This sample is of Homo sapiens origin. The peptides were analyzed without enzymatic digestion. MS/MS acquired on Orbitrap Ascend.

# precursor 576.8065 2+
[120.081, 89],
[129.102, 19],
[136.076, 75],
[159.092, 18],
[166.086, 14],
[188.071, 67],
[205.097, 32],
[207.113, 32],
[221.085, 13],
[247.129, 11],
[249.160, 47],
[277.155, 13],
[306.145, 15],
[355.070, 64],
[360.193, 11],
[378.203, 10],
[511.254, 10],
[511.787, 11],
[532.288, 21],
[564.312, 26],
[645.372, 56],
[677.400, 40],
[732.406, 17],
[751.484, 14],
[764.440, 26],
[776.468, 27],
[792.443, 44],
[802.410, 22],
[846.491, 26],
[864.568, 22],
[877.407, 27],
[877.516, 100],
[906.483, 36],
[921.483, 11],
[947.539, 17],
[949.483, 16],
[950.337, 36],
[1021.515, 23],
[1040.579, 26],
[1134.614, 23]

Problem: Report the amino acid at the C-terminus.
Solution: Residue: leucine or isoleucine (L/I).

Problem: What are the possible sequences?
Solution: REVFLFNDL - 0.99

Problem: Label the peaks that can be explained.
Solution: 247.129 y2, 532.288 b4, 645.372 b5, 792.443 b6, 906.483 b7, 1021.515 b8, 511.254 b8^2, 764.440 a6, 120.081 Imm-F
Probably mixed in: IYTVLFERL (2+), giving 277.155 b2, 378.203 b3, 564.312 y4, 677.400 y5, 776.468 y6, 877.516 y7, 1040.579 y8